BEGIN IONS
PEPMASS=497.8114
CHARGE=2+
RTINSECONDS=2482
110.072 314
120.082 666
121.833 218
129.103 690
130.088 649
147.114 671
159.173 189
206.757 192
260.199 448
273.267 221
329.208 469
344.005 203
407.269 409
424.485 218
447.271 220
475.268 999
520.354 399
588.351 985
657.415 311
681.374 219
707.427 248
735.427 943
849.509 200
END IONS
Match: [Gln->pyro-Glu]-QLLHLFLK 99%
Chemical formula: C50H79N11O10; Mass error: +7.1 ppm; Explained intensity: 81%; Backbone bonds with an ion: 5 of 7; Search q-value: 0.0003; Protein: Alpha-amylase/alpha-mannosidase (C3Y92_19115, A0A4P6HQ37); Location: 666-673; Order taken from the database: Q1-L3
Peak identities:
imm H	110.072
imm F	120.082
y1-H2O	129.103
y1-NH3	130.088
y1	147.114
y2	260.199
y5²⁺	329.208
y3	407.269
b4	475.268
y4	520.354
b5	588.351
y5	657.415
a6	707.427
b6	735.427

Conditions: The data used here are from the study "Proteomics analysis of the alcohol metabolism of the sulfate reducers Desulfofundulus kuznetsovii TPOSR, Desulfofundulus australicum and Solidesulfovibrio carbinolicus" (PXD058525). Sample details: material: cells; genotype: wild type; treatment: electron donor: ethanol; dose: 20 mM; medium: sulfate basal medium with cobalt and vitamin B12; time: mid-exponential phase. The proteins had been digested by trypsin. MS2 spectra: HCD, acquired on Orbitrap Exploris 480.